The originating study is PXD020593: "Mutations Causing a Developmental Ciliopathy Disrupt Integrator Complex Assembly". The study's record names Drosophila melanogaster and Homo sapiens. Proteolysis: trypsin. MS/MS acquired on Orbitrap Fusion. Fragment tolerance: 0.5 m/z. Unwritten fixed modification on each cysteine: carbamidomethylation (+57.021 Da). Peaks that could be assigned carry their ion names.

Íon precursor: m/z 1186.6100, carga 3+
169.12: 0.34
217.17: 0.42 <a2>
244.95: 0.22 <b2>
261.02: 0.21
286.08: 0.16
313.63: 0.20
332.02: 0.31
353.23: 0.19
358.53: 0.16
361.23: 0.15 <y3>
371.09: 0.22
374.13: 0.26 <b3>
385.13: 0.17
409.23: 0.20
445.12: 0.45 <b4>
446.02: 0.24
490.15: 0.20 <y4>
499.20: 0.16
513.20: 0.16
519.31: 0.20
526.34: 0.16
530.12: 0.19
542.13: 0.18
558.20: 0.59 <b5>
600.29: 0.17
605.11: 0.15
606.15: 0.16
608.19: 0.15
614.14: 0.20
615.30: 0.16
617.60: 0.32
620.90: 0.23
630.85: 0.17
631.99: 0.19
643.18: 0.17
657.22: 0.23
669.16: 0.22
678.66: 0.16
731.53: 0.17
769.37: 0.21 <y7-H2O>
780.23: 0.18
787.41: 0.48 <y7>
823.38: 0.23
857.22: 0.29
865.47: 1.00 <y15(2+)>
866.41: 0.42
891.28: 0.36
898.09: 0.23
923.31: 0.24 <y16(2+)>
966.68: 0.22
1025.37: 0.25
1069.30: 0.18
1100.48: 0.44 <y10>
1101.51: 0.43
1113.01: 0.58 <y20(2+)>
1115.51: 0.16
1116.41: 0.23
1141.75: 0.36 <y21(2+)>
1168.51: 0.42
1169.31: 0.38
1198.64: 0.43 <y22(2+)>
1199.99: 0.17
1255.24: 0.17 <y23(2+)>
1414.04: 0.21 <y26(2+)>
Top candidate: IMEALSSGFLINGPGLLDPCEKDPTDALLELTK
Confidence: almost certain, 99%
PTMs: only the fixed ones
Elemental formula: C157H257N37O52S2
Calculated monoisotopic mass: 3556.8045 Da
Share of listed intensity explained: 38%
Cleavages seen: 15 of 32
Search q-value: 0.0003
Protein: Zinc-finger protein at 72D, isoform B (Zn72D, Q86BI3)
Protein positions: 763-795
Protein's organism: Drosophila melanogaster
Measured neutral mass: 3556.808 Da